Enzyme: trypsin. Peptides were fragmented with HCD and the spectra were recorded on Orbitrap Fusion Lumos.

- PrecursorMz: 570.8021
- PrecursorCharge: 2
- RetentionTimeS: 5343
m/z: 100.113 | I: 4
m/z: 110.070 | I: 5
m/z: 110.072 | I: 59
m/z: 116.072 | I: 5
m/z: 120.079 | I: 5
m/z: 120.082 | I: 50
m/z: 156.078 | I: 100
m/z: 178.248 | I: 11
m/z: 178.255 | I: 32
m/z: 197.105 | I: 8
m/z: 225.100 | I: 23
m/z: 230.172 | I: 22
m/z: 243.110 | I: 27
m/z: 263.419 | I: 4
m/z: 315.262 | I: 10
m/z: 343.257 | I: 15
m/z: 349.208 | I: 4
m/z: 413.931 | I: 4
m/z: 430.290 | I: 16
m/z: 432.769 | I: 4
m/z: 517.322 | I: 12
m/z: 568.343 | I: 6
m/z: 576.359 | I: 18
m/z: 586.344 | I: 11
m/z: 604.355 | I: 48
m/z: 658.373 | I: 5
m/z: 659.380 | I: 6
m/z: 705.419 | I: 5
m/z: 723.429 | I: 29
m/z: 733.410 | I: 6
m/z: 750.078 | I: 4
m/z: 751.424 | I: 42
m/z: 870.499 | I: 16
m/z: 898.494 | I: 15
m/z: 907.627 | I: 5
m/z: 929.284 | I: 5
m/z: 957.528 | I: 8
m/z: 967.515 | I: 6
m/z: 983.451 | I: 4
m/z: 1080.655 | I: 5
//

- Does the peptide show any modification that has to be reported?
  Yes, the peptide has a TMT 6/10/11-plex tag on the N-terminus.

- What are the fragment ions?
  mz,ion
156.078,y1
243.110,y2
343.257,b1
430.290,b2
517.322,b3
604.355,b4
751.424,b5
898.494,b6
225.100,y2-18
586.344,b4-18
733.410,b5-18
967.515,b7-18
315.262,a1
576.359,a4
723.429,a5
870.499,a6
110.072,H immonium
120.082,F immonium
230.172,cleaved tag

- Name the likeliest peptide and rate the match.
  1. (+229.16)-LSSSFFSH, firm